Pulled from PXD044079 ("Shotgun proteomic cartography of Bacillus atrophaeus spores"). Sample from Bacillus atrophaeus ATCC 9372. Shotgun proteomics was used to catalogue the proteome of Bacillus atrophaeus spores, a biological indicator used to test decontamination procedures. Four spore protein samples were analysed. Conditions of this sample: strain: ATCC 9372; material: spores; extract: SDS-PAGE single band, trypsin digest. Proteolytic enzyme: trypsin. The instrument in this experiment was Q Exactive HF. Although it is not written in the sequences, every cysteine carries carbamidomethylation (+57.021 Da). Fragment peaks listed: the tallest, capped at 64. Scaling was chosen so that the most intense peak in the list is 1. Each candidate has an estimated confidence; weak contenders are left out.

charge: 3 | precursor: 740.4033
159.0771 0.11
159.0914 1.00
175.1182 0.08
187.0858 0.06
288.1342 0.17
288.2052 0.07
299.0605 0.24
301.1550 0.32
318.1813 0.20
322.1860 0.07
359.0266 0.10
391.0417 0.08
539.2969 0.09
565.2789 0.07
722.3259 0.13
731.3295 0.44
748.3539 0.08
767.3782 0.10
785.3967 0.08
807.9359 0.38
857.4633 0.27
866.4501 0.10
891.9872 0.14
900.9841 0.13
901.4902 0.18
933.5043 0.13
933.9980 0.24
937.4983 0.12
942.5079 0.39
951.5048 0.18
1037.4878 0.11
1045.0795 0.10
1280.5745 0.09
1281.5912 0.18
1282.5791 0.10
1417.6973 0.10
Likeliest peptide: AVKPAHQSNRLPVSEVSTWL
Match probability: 90%
Modified residues: none | Precursor mass error: +1.0 ppm | Bonds covered: 5 of 19 | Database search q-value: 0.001 | From protein: Oxidoreductase (BATR1942_08465, A0ABN3ZAU4) | Protein positions: 183-202 | Protein's organism: Bacillus atrophaeus | Precursor neutral mass: 2218.188 Da | Order not shown by the fragments: A1-N9, R10-E15, W19-L20
Marked peaks: 159.0914 (imm. W), 942.5079 (b18-H2O++), 807.9359 (b15++), 857.4633 (b16++), 318.1813 (y2), 951.5048 (b18++), 901.4902 (b17++ iso1), 288.1342 (int(TW)), 891.9872 (b17-H2O++), 933.5043 (b9), 900.9841 (b17++)